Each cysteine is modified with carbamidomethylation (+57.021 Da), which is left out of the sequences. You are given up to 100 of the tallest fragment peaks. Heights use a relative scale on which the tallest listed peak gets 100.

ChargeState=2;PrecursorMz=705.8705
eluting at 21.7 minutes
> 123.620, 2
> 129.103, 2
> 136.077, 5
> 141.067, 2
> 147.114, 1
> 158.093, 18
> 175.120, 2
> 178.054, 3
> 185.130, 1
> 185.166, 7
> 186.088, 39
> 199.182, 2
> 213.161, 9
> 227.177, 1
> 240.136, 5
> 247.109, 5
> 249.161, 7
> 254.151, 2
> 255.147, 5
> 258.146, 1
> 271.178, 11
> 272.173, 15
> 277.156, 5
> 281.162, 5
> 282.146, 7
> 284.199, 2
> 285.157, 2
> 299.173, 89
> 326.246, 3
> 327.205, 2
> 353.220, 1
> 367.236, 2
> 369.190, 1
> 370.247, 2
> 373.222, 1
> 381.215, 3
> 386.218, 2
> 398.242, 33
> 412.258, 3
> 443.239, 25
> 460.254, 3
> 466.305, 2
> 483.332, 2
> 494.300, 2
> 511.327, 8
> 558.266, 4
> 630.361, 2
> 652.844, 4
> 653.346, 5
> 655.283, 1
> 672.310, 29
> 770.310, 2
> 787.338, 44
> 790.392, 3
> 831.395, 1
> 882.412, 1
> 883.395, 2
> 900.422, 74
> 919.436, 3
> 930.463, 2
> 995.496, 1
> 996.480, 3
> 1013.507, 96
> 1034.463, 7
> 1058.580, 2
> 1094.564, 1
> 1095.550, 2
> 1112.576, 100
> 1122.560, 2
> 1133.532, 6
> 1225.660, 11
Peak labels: y10 1112.576, y9 1013.507, b3 299.173, y8 900.422, y7 787.338, b2 186.088, b4 398.242, y6 672.310, y4 443.239, a2 158.093, y2 272.173, y11 1225.660, a3 271.178, internal-IV 213.161, b5 511.327, internal-IV-CO 185.166, b3-NH3 282.146, b3-H2O 281.162, y2-NH3 255.147, y5 558.266, b4-NH3 381.215, internal-IVI 326.246, y9-NH3 996.480, y10-NH3 1095.550, y1 175.120, b5-NH3 494.300, y8-NH3 883.395, internal-AIV 284.199, a5 483.332, a4 370.247, y3 386.218, y7-NH3 770.310, internal-II-CO 199.182, y9-H2O 995.496, y6-NH3 655.283, y10-H2O 1094.564, internal-AI 185.130, y8-H2O 882.412, y3-NH3 369.190, internal-II 227.177
Likeliest peptide: NAIVIIDNDGNPR [firm]
Modifications: none
Formula: C59H99N19O21
Monoisotopic mass: 1409.7263 Da
Mass error: +0.1 ppm
Backbone bonds with an ion: 11 of 12
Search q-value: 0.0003
Organism: Kuenenia stuttgartiensis
Stretches of unproven order: N1-A2

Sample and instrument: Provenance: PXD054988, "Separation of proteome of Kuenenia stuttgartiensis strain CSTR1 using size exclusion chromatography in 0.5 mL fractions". organism=Candidatus Kuenenia stuttgartensis. Experimental condition: run type: fraction series; strain: CSTR1; material: cell extract; extract: size exclusion fraction F3 (0.5 mL); fraction: F3. The protein sample was treated with trypsin for digestion. Recorded with HCD fragmentation (instrument: Orbitrap Fusion).